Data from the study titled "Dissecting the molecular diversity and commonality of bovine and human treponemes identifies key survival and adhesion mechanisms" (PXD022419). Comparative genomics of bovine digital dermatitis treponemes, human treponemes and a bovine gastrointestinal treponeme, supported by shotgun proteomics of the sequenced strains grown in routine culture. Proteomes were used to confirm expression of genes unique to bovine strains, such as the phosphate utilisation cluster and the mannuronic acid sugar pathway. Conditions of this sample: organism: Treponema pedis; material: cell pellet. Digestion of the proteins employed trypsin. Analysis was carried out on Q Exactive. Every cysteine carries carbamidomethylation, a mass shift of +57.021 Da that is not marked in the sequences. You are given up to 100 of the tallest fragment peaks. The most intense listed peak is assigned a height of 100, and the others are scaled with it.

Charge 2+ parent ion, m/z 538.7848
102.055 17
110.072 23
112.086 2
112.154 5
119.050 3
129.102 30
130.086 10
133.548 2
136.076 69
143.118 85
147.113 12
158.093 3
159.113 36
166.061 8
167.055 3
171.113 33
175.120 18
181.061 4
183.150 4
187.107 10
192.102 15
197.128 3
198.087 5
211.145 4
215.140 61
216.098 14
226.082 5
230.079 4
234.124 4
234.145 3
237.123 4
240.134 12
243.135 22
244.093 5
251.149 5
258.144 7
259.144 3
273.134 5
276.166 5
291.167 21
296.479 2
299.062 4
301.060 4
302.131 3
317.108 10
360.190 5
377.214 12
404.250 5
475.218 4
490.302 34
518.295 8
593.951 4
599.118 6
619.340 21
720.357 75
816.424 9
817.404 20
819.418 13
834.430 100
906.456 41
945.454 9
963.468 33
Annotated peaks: y1 (175.120) | y2 (276.166) | y3 (377.214) | y4 (490.302) | y5 (619.340) | y7 (834.430) | y8 (963.468) | b2 (243.135) | y1-NH3 (158.093) | y2-NH3 (259.144) | y3-NH3 (360.190) | y7-H2O (816.424) | y7-NH3 (817.404) | y8-H2O (945.454) | a2 (215.140) | imm. E (102.055) | imm. R-NH3 (112.086)
Top candidate: LENTELTTR (confidence 99%)
Chemical formula: C44H77N13O18
Calculated mass: 1075.5510 Da
Error: +3.8 ppm
Matched intensity: 37%
Backbone bonds with an ion: 7 of 8
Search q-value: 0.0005